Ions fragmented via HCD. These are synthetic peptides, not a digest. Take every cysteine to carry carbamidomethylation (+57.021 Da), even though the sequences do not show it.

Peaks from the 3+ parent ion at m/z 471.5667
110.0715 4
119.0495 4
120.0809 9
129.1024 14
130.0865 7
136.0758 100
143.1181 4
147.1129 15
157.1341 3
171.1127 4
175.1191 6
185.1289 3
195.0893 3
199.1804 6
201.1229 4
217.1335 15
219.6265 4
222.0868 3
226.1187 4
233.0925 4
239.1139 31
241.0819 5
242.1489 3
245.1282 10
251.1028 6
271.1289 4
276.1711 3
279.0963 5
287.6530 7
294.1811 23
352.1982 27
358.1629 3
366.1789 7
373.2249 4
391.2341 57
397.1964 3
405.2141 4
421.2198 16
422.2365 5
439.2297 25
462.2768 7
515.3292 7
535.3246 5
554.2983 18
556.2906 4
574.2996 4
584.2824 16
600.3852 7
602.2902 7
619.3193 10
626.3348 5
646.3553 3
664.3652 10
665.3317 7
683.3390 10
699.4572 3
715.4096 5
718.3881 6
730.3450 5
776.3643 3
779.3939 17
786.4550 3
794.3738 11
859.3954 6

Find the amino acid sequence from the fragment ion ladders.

Given a precursor m/z of 471.5667 and a charge of 3+, the neutral mass equals 1411.678 Da.

y ions in order from the C-terminus, measured from water plus a proton (19.018):
y1 147.1129: +128.0951 = K
y2 294.1811: +147.0682 = F
y3 391.2341: +97.0530 = P
y4 554.2983: +163.0642 = Y
y5 683.3390: +129.0407 = E
MH+ exceeds the last y ion by 729.35, corresponding to an unresolved gap

Here is the b series, read from the N-terminus and starting from a proton (1.007):
b2 239.1139: +238.1066 = tentatively H + T, order unknown
b3 352.1982: +113.0843 = L/I
b4 439.2297: +87.0315 = S
b5 602.2902: +163.0605 = Y
b6 730.3450: +128.0548 = Q
b7 859.3954: +129.0504 = E

Partial sequence: {238.1066}LSYQEYPFK. Mass does not tell L from I, so L stands for either.

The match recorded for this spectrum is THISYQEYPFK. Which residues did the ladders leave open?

TH accounts for the 238.1066 gap (calc. 238.107).
The peptide's calculated mass is 1411.677 Da.

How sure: 99%
Fragment ions: Imm-H = 110.0715 | Imm-F = 120.0809 | y1-H2O = 129.1024 | y1-NH3 = 130.0865 | Imm-Y = 136.0758 | y1 = 147.1129 | int IS = 201.1229 | int PF-CO = 217.1335 | int SY-H2O = 233.0925 | b2 = 239.1139 | int PF = 245.1282 | int SY = 251.1028 | y2-H2O = 276.1711 | y2 = 294.1811 | b3 = 352.1982 | y3-H2O = 373.2249 | y3 = 391.2341 | y6-H2O++ = 397.1964 | b4-H2O = 421.2198 | b4 = 439.2297 | y4 = 554.2983 | a5 = 574.2996 | b5-H2O = 584.2824 | b5 = 602.2902 | y5-H2O = 665.3317 | y5 = 683.3390 | b6 = 730.3450 | y6-NH3 = 794.3738 | b7 = 859.3954